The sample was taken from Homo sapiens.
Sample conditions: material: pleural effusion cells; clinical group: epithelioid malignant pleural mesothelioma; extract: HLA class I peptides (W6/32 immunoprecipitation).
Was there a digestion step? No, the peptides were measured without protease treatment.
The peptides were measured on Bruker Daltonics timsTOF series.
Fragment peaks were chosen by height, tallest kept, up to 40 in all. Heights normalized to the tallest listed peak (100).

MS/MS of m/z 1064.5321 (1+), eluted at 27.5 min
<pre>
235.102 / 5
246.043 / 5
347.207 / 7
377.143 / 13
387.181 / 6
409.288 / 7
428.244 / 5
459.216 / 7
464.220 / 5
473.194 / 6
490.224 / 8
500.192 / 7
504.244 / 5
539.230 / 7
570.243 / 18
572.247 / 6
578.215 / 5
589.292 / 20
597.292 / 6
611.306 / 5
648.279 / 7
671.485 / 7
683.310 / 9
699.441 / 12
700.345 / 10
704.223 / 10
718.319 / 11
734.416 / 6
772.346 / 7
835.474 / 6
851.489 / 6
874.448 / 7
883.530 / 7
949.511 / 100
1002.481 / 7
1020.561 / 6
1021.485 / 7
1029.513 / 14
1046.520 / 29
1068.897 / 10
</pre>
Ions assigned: [(347.207, "y3"), (377.143, "b3"), (459.216, "y4-NH3"), (473.194, "b4-NH3"), (490.224, "b4"), (572.247, "b5-NH3"), (589.292, "b5"), (700.345, "b6-H2O"), (718.319, "b6"), (772.346, "b7-NH3"), (835.474, "y7"), (949.511, "y8"), (1046.520, "precursor-H2O")]
Peptide: DNFLVEATR (0.99)
PTMs: none
Precursor error: -4.7 ppm
Explained intensity: 53%
Cleavages seen: 6 of 8
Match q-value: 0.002
Protein: Galactocerebrosidase (GALC, P54803)
Protein's organism: Homo sapiens
Measured neutral mass: 1063.525 Da
Stretches of unproven order: A7-R9